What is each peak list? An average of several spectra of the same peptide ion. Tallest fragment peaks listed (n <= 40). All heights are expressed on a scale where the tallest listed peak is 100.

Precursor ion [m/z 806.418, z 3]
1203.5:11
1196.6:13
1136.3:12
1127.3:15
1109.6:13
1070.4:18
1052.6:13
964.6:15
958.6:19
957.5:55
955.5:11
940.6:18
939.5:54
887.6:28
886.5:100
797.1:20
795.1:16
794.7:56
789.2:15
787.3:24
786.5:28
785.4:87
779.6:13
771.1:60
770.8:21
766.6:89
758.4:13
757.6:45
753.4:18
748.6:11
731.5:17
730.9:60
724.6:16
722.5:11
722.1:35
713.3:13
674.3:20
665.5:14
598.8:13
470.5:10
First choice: KSEESGAASNLESGLATPVVETLK - 90%
Mods: none; Formula: C102H173N27O40; Explained intensity: 52%; Order taken from the database: K1-E12, S13-G14, P18-V20, E21-K24
Peak annotations: b14++ = 674.3, b15++ = 730.9, b16++ = 766.6, y7 = 785.4, y7 13C = 786.5, y8 = 886.5, y8 13C = 887.6, b20-H2O++ = 955.5, y9 = 957.5, y9 13C = 958.6, b20++ = 964.6, y10-H2O = 1052.6, y10 or b22-H2O++ = 1070.4, y11-H2O = 1109.6, b23++ or y23-H2O++ = 1136.3, b12 = 1203.5

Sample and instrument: Origin (species): Schizosaccharomyces pombe. The experiment used CID for fragmentation. Fragments were measured at unit resolution, so match them within 0.5 m/z.